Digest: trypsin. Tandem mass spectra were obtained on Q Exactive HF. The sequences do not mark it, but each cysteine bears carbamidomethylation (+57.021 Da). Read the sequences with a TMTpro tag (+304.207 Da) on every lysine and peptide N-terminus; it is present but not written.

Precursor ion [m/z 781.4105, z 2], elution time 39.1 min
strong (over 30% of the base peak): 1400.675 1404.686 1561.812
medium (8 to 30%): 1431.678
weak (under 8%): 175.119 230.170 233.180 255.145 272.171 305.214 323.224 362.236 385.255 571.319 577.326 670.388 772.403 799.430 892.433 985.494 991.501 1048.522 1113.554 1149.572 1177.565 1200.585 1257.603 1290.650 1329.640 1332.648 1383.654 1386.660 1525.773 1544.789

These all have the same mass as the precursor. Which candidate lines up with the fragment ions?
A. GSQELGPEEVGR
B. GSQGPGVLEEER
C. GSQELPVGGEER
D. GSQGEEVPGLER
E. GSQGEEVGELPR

Answer: E (GSQGEEVGELPR).

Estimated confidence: very high
Peak annotations:
  175.119 y1+
  255.145 y2-NH3+
  272.171 y2+
  305.214 whole tag
  362.236 b1+
  385.255 y3+
  571.319 y5+
  577.326 b3+
  670.388 y6+
  772.403 prec-H2O++
  799.430 y7+
  892.433 b6+
  985.494 y9+
  991.501 b7+
  1048.522 b8+
  1113.554 y10+
  1149.572 a9+
  1177.565 b9+
  1200.585 y11+
  1290.650 b10+
  1561.812 prec+